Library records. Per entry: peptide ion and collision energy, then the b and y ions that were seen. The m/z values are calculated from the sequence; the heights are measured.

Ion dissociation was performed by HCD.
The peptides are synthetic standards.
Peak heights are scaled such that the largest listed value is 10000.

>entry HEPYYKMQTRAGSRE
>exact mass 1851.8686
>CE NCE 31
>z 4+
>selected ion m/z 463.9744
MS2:
148.0604: 3000 "y1"
267.1088: 3301 "b2"
364.1616: 100 "b3"
388.5365: 500 "y10+++"
388.7041: 600 "y7++"
442.8910: 300 "y11+++"
448.2150: 300 "y4"
452.7334: 2600 "y8++"
497.2454: 400 "y12+++"
518.2537: 10000 "y9++"
519.2521: 2000 "y5"
527.2249: 2000 "b4"
529.5963: 2400 "y13+++"
582.3011: 4600 "y10++"
663.8328: 2800 "y11++"
690.2882: 1000 "b5"
745.3644: 800 "y12++"

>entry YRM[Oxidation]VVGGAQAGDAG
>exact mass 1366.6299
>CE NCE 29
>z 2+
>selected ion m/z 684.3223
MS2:
147.0764: 3000 "y2"
262.1034: 1000 "y3"
319.1248: 1000 "y4"
320.1717: 700 "b2"
390.1619: 2400 "y5"
425.7156: 2600 "b8++"
467.2071: 700 "b3"
489.7449: 6099 "b9++"
518.2205: 800 "y6"
525.2635: 4099 "b10++"
553.7742: 900 "b11++"
566.2755: 2800 "b4"
589.2576: 400 "y7"
611.2877: 4099 "b12++"
646.2791: 100 "y8"
646.8062: 800 "b13++"
665.3439: 10000 "b5"
703.3005: 1100 "y9"
722.3654: 2300 "b6"
779.3868: 2300 "b7"
802.3690: 400 "y10"
850.4240: 5898 "b8"
978.4825: 5898 "b9"
1049.5197: 2800 "b10"
1106.5411: 1300 "b11"
1221.5681: 1100 "b12"

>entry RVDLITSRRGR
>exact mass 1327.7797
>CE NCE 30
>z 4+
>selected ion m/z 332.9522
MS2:
175.1190: 500 "y1"
194.6244: 100 "y3++"
211.1297: 300 "y5+++"
232.1404: 500 "y2"
244.8123: 200 "y6+++"
256.1768: 900 "b2"
282.5070: 500 "y7+++"
316.1910: 400 "y5++"
320.2017: 3301 "y8+++"
358.5440: 300 "y9+++"
366.7148: 3401 "y6++"
371.2037: 10000 "b3"
391.5668: 500 "y10+++"
423.2568: 1700 "y7++"
471.2800: 500 "b8++"
479.7989: 300 "y8++"
484.2878: 3501 "b4"
537.3123: 400 "y9++"

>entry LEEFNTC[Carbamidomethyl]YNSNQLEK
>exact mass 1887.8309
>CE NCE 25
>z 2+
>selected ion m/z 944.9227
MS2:
147.1128: 2000 "y1"
243.1339: 7202 "b2"
276.1554: 2600 "y2"
372.1765: 6201 "b3"
389.2395: 2900 "y3"
517.2980: 1600 "y4"
519.2449: 2100 "b4"
578.2586: 400 "y9++"
631.3409: 2000 "y5"
633.2878: 1899 "b5"
685.8039: 800 "y11++"
718.3730: 3101 "y6"
734.3356: 1500 "b6"
759.3381: 2100 "y12++"
823.8594: 2900 "y13++"
832.4159: 6802 "y7"
894.3662: 800 "b7"
995.4792: 7300 "y8"
1057.4296: 600 "b8"
1155.5099: 10000 "y9"
1171.4724: 300 "b9"
1256.5576: 8901 "y10"
1370.6005: 9702 "y11"
1500.6060: 1300 "b12"
1517.6689: 4600 "y12"
1646.7115: 2400 "y13"

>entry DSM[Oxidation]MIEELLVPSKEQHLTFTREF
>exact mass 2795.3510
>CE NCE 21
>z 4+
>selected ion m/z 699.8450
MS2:
166.0863: 1000 "y1"
203.0663: 1500 "b2"
350.1017: 3000 "b3"
481.1421: 1000 "b4"
540.6107: 2500 "y13+++"
573.6335: 1500 "y14+++"
589.8013: 500 "y9++"
594.2262: 1000 "b5"
666.3288: 500 "b17+++"
692.0371: 1000 "y17+++"
735.0513: 7998 "y18+++"
772.7460: 6499 "y19+++"
800.3937: 500 "y6"
810.4125: 7500 "y13++"
816.4261: 10000 "y20+++"
859.9467: 1500 "y14++"
865.4379: 4500 "y21+++"
916.4887: 1000 "y15++"
965.3954: 500 "b8"
1078.4795: 1000 "b9"

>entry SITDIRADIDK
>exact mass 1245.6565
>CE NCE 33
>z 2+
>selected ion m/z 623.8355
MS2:
147.1128: 4299 "y1"
201.1234: 4399 "b2"
262.1397: 4099 "y2"
302.1711: 500 "b3"
375.2238: 2000 "y3"
415.7402: 2800 "y7++"
417.1980: 700 "b4"
473.2536: 200 "y8++"
490.2508: 300 "y4"
523.7775: 2700 "y9++"
561.2878: 500 "y5"
580.3195: 1000 "y10++"
686.3832: 600 "b6"
717.3890: 1100 "y6"
757.4203: 200 "b7"
830.4730: 6201 "y7"
872.4472: 8599 "b8"
945.5000: 2600 "y8"
985.5313: 1400 "b9"
1046.5476: 10000 "y9"
1100.5582: 3999 "b10"

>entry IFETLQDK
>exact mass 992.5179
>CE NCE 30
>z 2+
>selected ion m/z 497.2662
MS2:
147.1128: 300 "y1"
261.1598: 2500 "b2"
262.1397: 1000 "y2"
390.2024: 1700 "b3"
440.7242: 300 "y7++"
491.2500: 200 "b4"
503.2824: 1300 "y4"
604.3341: 3701 "b5"
733.3727: 10000 "y6"
880.4411: 7300 "y7"

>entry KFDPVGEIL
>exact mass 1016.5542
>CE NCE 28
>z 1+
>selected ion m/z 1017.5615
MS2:
245.1860: 400 "y2"
276.1707: 200 "b2"
391.1976: 2400 "b3"
488.2504: 300 "b4"
587.3188: 3401 "b5"
627.3712: 10000 "y6"
644.3402: 1100 "b6"
742.3981: 1600 "y7"
773.3828: 6401 "b7"
886.4669: 8301 "b8"